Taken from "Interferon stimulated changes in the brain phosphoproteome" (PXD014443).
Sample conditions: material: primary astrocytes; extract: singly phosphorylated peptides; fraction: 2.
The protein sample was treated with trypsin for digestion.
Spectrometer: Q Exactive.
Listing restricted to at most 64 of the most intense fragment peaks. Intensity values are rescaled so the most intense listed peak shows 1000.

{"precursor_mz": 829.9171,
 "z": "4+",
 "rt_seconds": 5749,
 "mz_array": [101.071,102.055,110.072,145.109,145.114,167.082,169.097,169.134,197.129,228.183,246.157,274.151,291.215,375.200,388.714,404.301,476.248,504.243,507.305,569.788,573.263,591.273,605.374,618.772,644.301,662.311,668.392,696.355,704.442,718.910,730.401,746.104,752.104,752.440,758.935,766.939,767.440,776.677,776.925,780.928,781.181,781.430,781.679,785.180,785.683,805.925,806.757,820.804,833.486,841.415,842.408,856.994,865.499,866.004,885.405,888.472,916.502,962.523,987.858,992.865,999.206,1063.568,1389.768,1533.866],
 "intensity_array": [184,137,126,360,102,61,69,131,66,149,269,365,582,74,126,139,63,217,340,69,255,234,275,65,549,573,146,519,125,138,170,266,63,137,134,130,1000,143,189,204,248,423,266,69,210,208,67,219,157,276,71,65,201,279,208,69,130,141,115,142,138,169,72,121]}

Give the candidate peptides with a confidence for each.
(itraq4)-ETESAPGS(ph)PRAVT(ph)PVPTK(itraq4)TEEVSNLK(itraq4) [99%]

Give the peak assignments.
[(102.055, "imm. E"), (145.109, "whole tag"), (169.097, "AP internal"), (169.134, "PV-CO internal"), (197.129, "PV internal"), (246.157, "a1"), (274.151, "b1"), (291.215, "y1"), (375.200, "b2"), (404.301, "y2"), (476.248, "a3"), (504.243, "b3"), (569.788, "b10-H3PO4^2"), (573.263, "b4-H2O"), (591.273, "b4"), (605.374, "y4"), (618.772, "b10^2"), (644.301, "b5-H2O"), (662.311, "b5"), (668.392, "y9^2"), (704.442, "y5"), (718.910, "y10^2"), (758.935, "y11-NH3^2"), (767.440, "y11^2"), (833.486, "y6"), (856.994, "y13-NH3^2"), (865.499, "y13^2"), (866.004, "y13^2+i"), (885.405, "b8-H3PO4"), (962.523, "y7"), (1063.568, "y8"), (1533.866, "y11")]